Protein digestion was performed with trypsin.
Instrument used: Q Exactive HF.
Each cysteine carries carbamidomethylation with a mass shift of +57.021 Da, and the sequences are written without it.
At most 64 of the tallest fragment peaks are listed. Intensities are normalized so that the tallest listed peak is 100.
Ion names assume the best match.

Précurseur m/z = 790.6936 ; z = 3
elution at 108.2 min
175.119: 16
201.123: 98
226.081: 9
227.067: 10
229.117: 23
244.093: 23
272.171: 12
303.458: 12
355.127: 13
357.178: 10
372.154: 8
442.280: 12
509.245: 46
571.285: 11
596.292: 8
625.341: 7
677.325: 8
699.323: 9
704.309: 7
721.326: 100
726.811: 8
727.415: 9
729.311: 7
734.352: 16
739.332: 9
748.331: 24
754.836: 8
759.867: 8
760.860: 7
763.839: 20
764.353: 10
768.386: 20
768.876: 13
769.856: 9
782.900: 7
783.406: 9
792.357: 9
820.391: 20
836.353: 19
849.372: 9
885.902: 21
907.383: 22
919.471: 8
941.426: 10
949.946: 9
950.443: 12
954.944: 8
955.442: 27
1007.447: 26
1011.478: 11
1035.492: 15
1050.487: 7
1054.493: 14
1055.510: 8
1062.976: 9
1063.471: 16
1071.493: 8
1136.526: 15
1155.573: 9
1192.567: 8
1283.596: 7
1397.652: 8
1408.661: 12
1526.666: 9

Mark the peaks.
175.119 y1
509.245 y4
721.326 y6
836.353 y7
907.383 y8
1035.492 y9
1136.526 y10
1283.596 y11
1397.652 y12
699.323 y12^2
1526.666 y13
763.839 y13^2
820.391 y14^2
885.902 y15^2
949.946 y16^2
1007.447 y17^2
1071.493 y18^2
229.117 b2
357.178 b3
704.309 y6-NH3
754.836 y13-H2O^2
941.426 y16-NH3^2
1062.976 y18-NH3^2
201.123 a2
244.093 internal QD
950.443 y16^2+i
1063.471 y18-NH3^2+i

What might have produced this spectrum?
DIQDQMIENFTKADPDYGNR [0.99]

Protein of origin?
Catalase (BATR1942_17275, A0ABM5M2Q5), residues 489 to 508.

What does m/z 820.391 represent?
It is y14^2 at m/z 820.391: the last 14 residues (IENFTKADPDYGNR), charge 2+.

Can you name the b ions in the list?
b2 and b3.

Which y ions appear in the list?
y1, y4, y6, y7, y8, y9, y10, y11, y12, y13, y14, y15, y16, y17 and y18.